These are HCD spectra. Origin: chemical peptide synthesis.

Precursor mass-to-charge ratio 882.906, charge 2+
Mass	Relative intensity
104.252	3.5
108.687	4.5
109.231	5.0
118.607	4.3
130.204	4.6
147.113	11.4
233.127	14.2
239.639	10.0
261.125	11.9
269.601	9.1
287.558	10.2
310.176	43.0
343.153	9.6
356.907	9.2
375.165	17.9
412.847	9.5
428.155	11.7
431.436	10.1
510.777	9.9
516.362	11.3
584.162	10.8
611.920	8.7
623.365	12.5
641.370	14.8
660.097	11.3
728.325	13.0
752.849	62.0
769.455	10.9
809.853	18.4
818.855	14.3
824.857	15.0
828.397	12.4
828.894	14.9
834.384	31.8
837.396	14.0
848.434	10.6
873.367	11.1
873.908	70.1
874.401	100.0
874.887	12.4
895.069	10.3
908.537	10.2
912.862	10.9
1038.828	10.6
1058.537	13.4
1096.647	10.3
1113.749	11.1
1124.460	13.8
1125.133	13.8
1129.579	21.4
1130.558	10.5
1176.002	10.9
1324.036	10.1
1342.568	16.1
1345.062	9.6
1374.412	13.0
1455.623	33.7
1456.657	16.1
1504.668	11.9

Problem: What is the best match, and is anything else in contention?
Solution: PYNC[Carbamidomethyl]TAC[Carbamidomethyl]EKAFIYK
Confidence: 0.99

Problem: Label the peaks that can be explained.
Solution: 147.113 y_1; 310.176 y_2; 641.370 y_5; 769.455 y_6; 1058.537 y_8; 1129.579 y_9; 1504.668 y_12; 752.849 y_12 2+; 834.384 y_13 2+; 261.125 b_2; 375.165 b_3; 1124.460 b_9; 1342.568 b_11; 1455.623 b_12; 728.325 b_12 2+; 809.853 b_13 2+; 233.127 a_2; 873.908 prec-H2O 2+; 874.401 prec-NH3 2+

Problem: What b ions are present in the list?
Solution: b2, b3, b9, b11, b12 and b13.

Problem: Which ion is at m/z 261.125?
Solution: m/z: 261.125 | Ion: b_2 | Description: the first 2 residues (PY), charge 1+

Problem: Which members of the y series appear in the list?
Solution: y1, y2, y5, y6, y8, y9, y12 and y13.